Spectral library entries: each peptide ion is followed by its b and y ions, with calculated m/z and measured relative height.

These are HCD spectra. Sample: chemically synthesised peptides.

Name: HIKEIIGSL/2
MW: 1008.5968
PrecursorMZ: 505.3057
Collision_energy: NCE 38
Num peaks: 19
110.071 100 H immonium
132.102 91 y1
219.134 78 y2
251.150 100 b2
254.648 6 b4^2+
276.155 11 y3
311.190 18 b5^2+
367.732 2 b6^2+
379.245 13 b3
389.239 3 y4
439.758 3 b8^2+
508.288 41 b4
621.372 55 b5
631.366 2 y6
734.456 14 b6
759.461 6 y7
791.477 6 b7
872.545 1 y8
878.509 5 b8

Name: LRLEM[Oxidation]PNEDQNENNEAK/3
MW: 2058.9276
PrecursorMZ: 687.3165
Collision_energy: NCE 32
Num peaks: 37
147.113 8 y1
218.150 16 y2
256.663 2 b4^2+
270.192 7 b2
330.181 15 b5^2+
347.193 4 y3
378.707 1 b6^2+
383.277 4 b3
409.686 1 y7^2+
435.729 5 b7^2+
461.235 8 y4
473.715 1 y8^2+
500.250 11 b8^2+
512.319 38 b4
557.763 3 b9^2+
575.278 20 y5
621.793 2 b10^2+
652.771 1 y11^2+
659.354 100 b5
678.814 1 b11^2+
701.297 6 y12^2+
704.321 17 y6
743.336 2 b12^2+
756.407 1 b6
800.357 2 b13^2+
818.364 25 y7
870.450 10 b7
895.879 1 y15^2+
946.422 9 y8
999.493 5 b8
1061.449 13 y9
1114.520 6 b9
1190.492 6 y10
1242.578 1 b10
1304.535 2 y11
1356.621 1 b11
1401.588 1 y12

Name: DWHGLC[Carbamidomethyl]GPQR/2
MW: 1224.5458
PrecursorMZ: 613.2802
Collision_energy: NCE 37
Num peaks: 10
175.119 85 y1
400.230 4 y3
439.172 16 b3
457.252 13 y4
462.727 60 y8^2+
496.194 5 b4
617.282 25 y5
730.366 14 y6
787.388 100 y7
924.447 20 y8

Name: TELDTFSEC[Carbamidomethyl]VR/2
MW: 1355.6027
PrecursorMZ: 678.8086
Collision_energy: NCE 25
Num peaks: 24
175.119 7 y1
231.098 100 b2
274.187 3 y2
344.182 16 b3
399.184 1 y6^2+
434.218 9 y3
449.708 4 y7^2+
459.209 16 b4
507.221 1 y8^2+
560.256 10 b5
563.261 13 y4
563.763 14 y9^2+
628.285 2 y10^2+
650.293 58 y5
707.325 5 b6
794.357 2 b7
797.361 52 y6
898.409 51 y7
923.399 1 b8
1013.436 80 y8
1083.430 1 b9
1126.520 85 y9
1182.498 1 b10
1255.562 2 y10